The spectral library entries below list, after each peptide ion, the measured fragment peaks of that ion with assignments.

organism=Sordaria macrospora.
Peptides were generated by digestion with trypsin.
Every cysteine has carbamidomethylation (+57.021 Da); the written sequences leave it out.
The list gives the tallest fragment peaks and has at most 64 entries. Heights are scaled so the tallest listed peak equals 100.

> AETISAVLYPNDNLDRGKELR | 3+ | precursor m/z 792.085
169.131 Th / 2
173.092 Th / 13 a2
175.119 Th / 14 y1
187.144 Th / 21 int(TI-CO)
201.087 Th / 35 b2
213.087 Th / 2
215.139 Th / 6 int(TI)
258.109 Th / 3
258.145 Th / 8 int(KE)
284.124 Th / 42 b3-H2O
284.158 Th / 2
288.202 Th / 28 y2
299.139 Th / 2
302.134 Th / 38 b3
355.198 Th / 2
369.213 Th / 11
371.229 Th / 4 int(KEL)
373.209 Th / 2 int(TISA)
387.222 Th / 2
397.208 Th / 12 b4-H2O
424.182 Th / 8
436.255 Th / 2
442.194 Th / 4
466.226 Th / 2
484.238 Th / 3 b5-H2O
537.263 Th / 7
541.261 Th / 3
551.315 Th / 4
555.276 Th / 5 b6-H2O
573.286 Th / 3 b6
602.360 Th / 8 y5
654.342 Th / 9 b7-H2O
669.281 Th / 6 int(PNDNLD)
672.362 Th / 2 b7
714.375 Th / 11
728.367 Th / 8
741.430 Th / 2 y6-NH3
758.464 Th / 21 y6
795.907 Th / 16
796.394 Th / 3
843.426 Th / 3 y14-NH3++
852.449 Th / 25
901.984 Th / 25
936.991 Th / 13 y16++
937.498 Th / 38
972.003 Th / 8 y17-NH3++
980.514 Th / 32 y17++
981.017 Th / 100
981.506 Th / 16
1037.054 Th / 2 y18++
1037.560 Th / 21
1087.583 Th / 4 y19++
1088.075 Th / 18
1100.615 Th / 35 y9
1409.677 Th / 3
1409.703 Th / 10 y12-NH3
1415.662 Th / 3
1416.692 Th / 4
1426.740 Th / 50 y12
1528.746 Th / 2
1572.787 Th / 6 y13-NH3
1589.803 Th / 50 y13
1702.886 Th / 83 y14
1801.957 Th / 64 y15
Est. probability: 0.99

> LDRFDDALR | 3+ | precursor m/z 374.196
86.097 Th / 100 L/I immonium
88.040 Th / 3 D immonium
112.087 Th / 2 R-NH3 immonium
115.086 Th / 2
116.071 Th / 1
120.081 Th / 5 F immonium
126.449 Th / 1
156.112 Th / 1
157.134 Th / 3 int(AL-CO)
158.092 Th / 5 y1-NH3
175.118 Th / 28 y1
183.113 Th / 2
185.127 Th / 1 int(AL)
187.071 Th / 1 int(DA)
198.157 Th / 2
201.124 Th / 2 a2
255.109 Th / 10
271.176 Th / 4 y2-NH3
272.135 Th / 2 int(DR)
288.202 Th / 13 y2
301.789 Th / 2
342.211 Th / 1 y3-NH3
358.064 Th / 1
359.239 Th / 37 y3
385.218 Th / 5 b3
391.208 Th / 3
419.203 Th / 4 int(DRF)
430.689 Th / 1
437.729 Th / 4 y7-H2O++
438.539 Th / 1
446.734 Th / 20 y7++
462.243 Th / 2
474.264 Th / 20 y4
493.527 Th / 1
504.248 Th / 58 y8++
534.146 Th / 1
534.229 Th / 23 int(DRFD)
577.270 Th / 2
589.297 Th / 8 y5
605.266 Th / 2
620.624 Th / 1
631.244 Th / 2
647.310 Th / 4 b5
649.254 Th / 26
720.291 Th / 7
736.361 Th / 13 y6
762.335 Th / 6 b6
805.370 Th / 3
833.371 Th / 7 b7
989.475 Th / 15 y8-H2O
1014.867 Th / 1
1071.830 Th / 1
1155.980 Th / 1
Est. probability: 0.99

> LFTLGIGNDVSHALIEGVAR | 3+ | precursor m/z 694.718
143.118 Th / 3 int(LG-CO)
171.113 Th / 2 int(LG)
175.119 Th / 10 y1
187.144 Th / 24 int(TL-CO)
197.128 Th / 3 int(TL-H2O)
215.139 Th / 10 int(TL)
225.098 Th / 3 int(SH)
231.112 Th / 2 int(FT-H2O)
233.165 Th / 69 a2
246.157 Th / 6 y2
249.123 Th / 8 int(FT)
261.160 Th / 40 b2
272.161 Th / 14 int(TLG)
287.100 Th / 9 int(GND)
316.204 Th / 2
318.182 Th / 7
344.197 Th / 31 b3-H2O
357.249 Th / 4
362.208 Th / 28 b3
401.219 Th / 4
402.247 Th / 24 y4
419.231 Th / 3 int(FTLG)
429.287 Th / 8
457.279 Th / 4 b4-H2O
483.284 Th / 3 y9++
483.785 Th / 6
527.297 Th / 3
531.289 Th / 25 y5
576.334 Th / 3 y11++
634.342 Th / 6
644.374 Th / 26 y6
651.352 Th / 3
681.292 Th / 3
690.874 Th / 3 y13++
710.867 Th / 2 y14-NH3++
719.876 Th / 17
757.459 Th / 43 y7
775.916 Th / 9 y15++
776.423 Th / 21 b15++
787.404 Th / 2
804.931 Th / 30
805.417 Th / 3
828.496 Th / 48 y8
851.403 Th / 3
852.449 Th / 2 y17-NH3++
852.961 Th / 3
860.971 Th / 10 y17++
861.470 Th / 24
878.429 Th / 3
902.986 Th / 6 y18-NH3++
911.500 Th / 8 y18++
911.996 Th / 33
916.985 Th / 2
964.484 Th / 2
965.553 Th / 32 y9
1052.583 Th / 73 y10
1151.646 Th / 20 y11
1206.620 Th / 3
1266.681 Th / 8 y12
1380.714 Th / 4 y13
1437.726 Th / 76
1438.751 Th / 14
1590.833 Th / 21 y16-NH3
1607.851 Th / 100 y16
Est. probability: 0.99

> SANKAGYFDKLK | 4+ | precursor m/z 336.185
113.072 Th / 4
120.081 Th / 100 F immonium
126.416 Th / 4
126.435 Th / 5
126.449 Th / 3
129.043 Th / 3
129.103 Th / 95 y1-H2O
130.087 Th / 21 y1-NH3
130.468 Th / 3
136.076 Th / 71 Y immonium
141.067 Th / 7 b2-H2O
147.113 Th / 24 y1
159.077 Th / 20 b2
182.130 Th / 3
184.108 Th / 4
186.088 Th / 4 int(AN)
186.138 Th / 3 y3-NH3++
193.098 Th / 30 int(GY-CO)
196.555 Th / 14
197.165 Th / 3
209.091 Th / 19
210.124 Th / 5
221.092 Th / 5 int(GY)
226.119 Th / 33
242.187 Th / 11 y2-H2O
243.146 Th / 4 int(NK)
244.129 Th / 13 int(DK)
260.197 Th / 26 y2
261.156 Th / 86
286.185 Th / 4
297.157 Th / 7
301.790 Th / 5
314.183 Th / 5 int(ANK)
357.218 Th / 8
371.206 Th / 6 int(NKAG)
388.292 Th / 22 y3
389.603 Th / 3
391.199 Th / 5 int(FDK)
425.212 Th / 3
430.208 Th / 5
442.243 Th / 4
485.310 Th / 6 y4-H2O
486.282 Th / 5
503.318 Th / 45 y4
504.279 Th / 10 int(FDKL)
534.264 Th / 6
605.307 Th / 10
632.374 Th / 7 y5-H2O
650.390 Th / 46 y5
682.318 Th / 4
724.373 Th / 5
813.440 Th / 5 y6
870.467 Th / 25 y7
941.504 Th / 17 y8
Est. probability: 0.99

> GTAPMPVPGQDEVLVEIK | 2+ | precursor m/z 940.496
129.101 Th / 3 y1-H2O
136.076 Th / 6
147.113 Th / 5 y1
153.102 Th / 7
169.134 Th / 12 int(PV-CO)
175.119 Th / 7
181.097 Th / 3
185.165 Th / 8
197.129 Th / 9 int(PV)
201.105 Th / 10 int(PM-CO)
212.104 Th / 6 b3-H2O
213.159 Th / 4
229.100 Th / 14 int(PM)
245.095 Th / 7
260.198 Th / 5 y2
283.141 Th / 4 int(PGQ)
327.165 Th / 6 b4
382.207 Th / 7 int(VPGQ)
397.227 Th / 3
398.167 Th / 3 int(PGQD)
425.222 Th / 12 int(PMPV)
440.195 Th / 5 b5-H2O
458.205 Th / 5 b5
488.308 Th / 3 y4
490.241 Th / 12
527.206 Th / 3 int(PGQDE)
578.326 Th / 3
601.390 Th / 5 y5
605.268 Th / 5
613.835 Th / 20 y11++
626.275 Th / 5 int(PGQDEV)
636.322 Th / 10 b7-H2O
696.297 Th / 2
700.468 Th / 2 y6
733.329 Th / 10
739.365 Th / 8
744.827 Th / 15
745.318 Th / 4
776.825 Th / 24
829.495 Th / 5 y7
838.427 Th / 9
862.372 Th / 11
935.474 Th / 3
944.520 Th / 3 y8
967.472 Th / 12
975.451 Th / 9
1034.537 Th / 3
1058.477 Th / 8
1080.559 Th / 10
1122.489 Th / 10
1129.599 Th / 5 y10
1163.581 Th / 5
1226.665 Th / 100 y11
1244.538 Th / 11
1276.663 Th / 3
1308.557 Th / 18
1309.545 Th / 3
1391.584 Th / 6
1422.780 Th / 48 y13
1424.638 Th / 3
1488.633 Th / 7
1552.626 Th / 3
1553.802 Th / 3 y14
1650.874 Th / 3 y15
Est. probability: 0.99

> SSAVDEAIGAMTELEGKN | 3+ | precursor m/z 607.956
129.066 Th / 13 int(GA)
129.102 Th / 100
133.061 Th / 55 y1
143.118 Th / 13 int(AV-CO)
147.076 Th / 25 a2
157.061 Th / 22 b2-H2O
171.113 Th / 8 int(AV)
175.071 Th / 28 b2
186.123 Th / 84 int(GK)
215.083 Th / 8
215.139 Th / 7 int(EL-CO)
228.098 Th / 78 b3-H2O
231.097 Th / 26 int(TE)
243.133 Th / 7 int(EL)
245.077 Th / 37 int(DE)
246.108 Th / 41 b3
261.156 Th / 18 y2
297.156 Th / 19 int(EGK-H2O)
300.157 Th / 9 int(LEG)
301.786 Th / 8
315.166 Th / 19 int(EGK)
316.113 Th / 62 int(DEA)
317.180 Th / 10
318.176 Th / 78 y3
415.179 Th / 15 int(AVDE)
428.249 Th / 16 int(LEGK)
429.205 Th / 35 y4-H2O
442.197 Th / 10 b5-H2O
447.218 Th / 47 y4
460.203 Th / 9 b5
472.180 Th / 19
486.218 Th / 16
555.239 Th / 7
560.305 Th / 69 y5
561.214 Th / 15
571.235 Th / 14 b6-H2O
573.258 Th / 9
585.270 Th / 9
589.246 Th / 12 b6
624.257 Th / 18
642.273 Th / 33 b7-H2O
656.311 Th / 9
660.285 Th / 55 b7
671.338 Th / 9 y6-H2O
687.267 Th / 9
689.349 Th / 71 y6
714.311 Th / 9
773.359 Th / 9 b8
790.394 Th / 98 y7
812.371 Th / 9 b9-H2O
830.380 Th / 18 b9
883.418 Th / 8 b10-H2O
901.421 Th / 24 b10
903.417 Th / 11 y8-H2O
906.901 Th / 7
921.435 Th / 49 y8
974.451 Th / 8 y9-H2O
992.469 Th / 18 y9
1031.470 Th / 40
1032.454 Th / 22 b11
1049.493 Th / 84 y10
1050.513 Th / 9
1144.574 Th / 8 y11-H2O
1162.576 Th / 9 y11
Est. probability: 0.99